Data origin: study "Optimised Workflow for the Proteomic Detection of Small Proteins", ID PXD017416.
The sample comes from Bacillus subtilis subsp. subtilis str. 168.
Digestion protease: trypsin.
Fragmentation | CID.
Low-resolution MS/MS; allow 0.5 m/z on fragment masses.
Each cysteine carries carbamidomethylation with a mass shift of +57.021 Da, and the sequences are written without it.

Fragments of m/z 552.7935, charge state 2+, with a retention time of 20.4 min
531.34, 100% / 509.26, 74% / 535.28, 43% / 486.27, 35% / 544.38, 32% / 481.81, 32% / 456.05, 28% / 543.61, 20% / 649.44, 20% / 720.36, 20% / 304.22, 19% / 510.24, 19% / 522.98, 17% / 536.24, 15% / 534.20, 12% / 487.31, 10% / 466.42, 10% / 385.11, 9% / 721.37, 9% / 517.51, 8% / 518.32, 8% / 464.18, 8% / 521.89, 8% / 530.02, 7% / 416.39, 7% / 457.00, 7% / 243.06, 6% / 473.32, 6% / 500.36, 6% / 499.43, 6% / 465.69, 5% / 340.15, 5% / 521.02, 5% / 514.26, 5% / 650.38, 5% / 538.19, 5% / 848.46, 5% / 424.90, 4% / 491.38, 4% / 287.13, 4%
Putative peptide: (carb)-VNQAYPNKK
Certainty: 90%
Close rivals: none
Molecular formula: C48H77N15O15
Theoretical neutral mass: 1103.5724 Da
Share of listed intensity explained: 31%
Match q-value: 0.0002
Protein match: Uncharacterized phosphatase PhoE (phoE, O07617)
Protein positions: 125-133
Neutral mass: 1103.572 Da
Order not shown by the fragments: P6-K9
Annotated peaks:
385.11: b3
424.90: y7++
456.05: b4
457.00: b4 isotope
481.81: y8++
486.27: y4
487.31: y4 isotope
543.61: prec-H2O++
649.44: y5
650.38: y5 isotope
720.36: y6
721.37: y6 isotope
848.46: y7